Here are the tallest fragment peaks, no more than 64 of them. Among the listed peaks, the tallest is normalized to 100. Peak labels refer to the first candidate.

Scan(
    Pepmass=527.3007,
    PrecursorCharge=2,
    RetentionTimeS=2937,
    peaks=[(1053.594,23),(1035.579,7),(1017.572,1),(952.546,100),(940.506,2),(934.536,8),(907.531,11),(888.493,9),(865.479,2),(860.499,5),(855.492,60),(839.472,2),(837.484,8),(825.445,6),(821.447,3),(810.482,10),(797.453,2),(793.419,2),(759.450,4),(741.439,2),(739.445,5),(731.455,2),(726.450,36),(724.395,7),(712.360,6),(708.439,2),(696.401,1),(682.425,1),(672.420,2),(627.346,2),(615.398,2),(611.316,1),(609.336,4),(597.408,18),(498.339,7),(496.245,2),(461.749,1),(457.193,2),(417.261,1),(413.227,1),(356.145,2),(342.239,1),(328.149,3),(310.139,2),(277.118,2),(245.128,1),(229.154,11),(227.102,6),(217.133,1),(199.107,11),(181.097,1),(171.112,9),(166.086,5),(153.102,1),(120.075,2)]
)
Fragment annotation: 952.546 = y8, 855.492 = y7, 726.450 = y6, 1053.594 = prec, 597.408 = y5, 229.154 = y2, 199.107 = b2, 171.112 = a2, 837.484 = y7-H2O, 934.536 = y8-H2O, 498.339 = y4, 724.395 = int PEEVRL, 712.360 = b6, 825.445 = b7, 227.102 = int PE, 328.149 = b3, 797.453 = a7, 708.439 = y6-H2O, 310.139 = b3-H2O, 356.145 = int PEE, 457.193 = b4, 413.227 = b7^2, 461.749 = b8^2, 611.316 = int PEEVR, 342.239 = y3, 181.097 = b2-H2O
Ranked matches: {"TPEEVRLPL": "99%"}
Modifications: none
Elemental formula: C47H80N12O15
Monoisotopic mass: 1052.5866 Da
Precursor error: +0.2 ppm
Matched intensity: 79%
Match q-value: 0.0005
Measured neutral mass: 1052.587 Da
Residues whose order the peaks leave open: none

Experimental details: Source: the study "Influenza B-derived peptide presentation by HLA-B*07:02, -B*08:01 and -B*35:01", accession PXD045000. Taxon: Homo sapiens. Conditions of this sample: strain: C1R.B*07:02; material: B-lymphoblastoid cells; genotype: transfected with HLA-B*07:02; treatment: uninfected; extract: HLA class I peptides immunopurified with W6/32 antibody; fraction: pool 2. The samples were not digested with a protease. Mass spectrometer used: Q Exactive.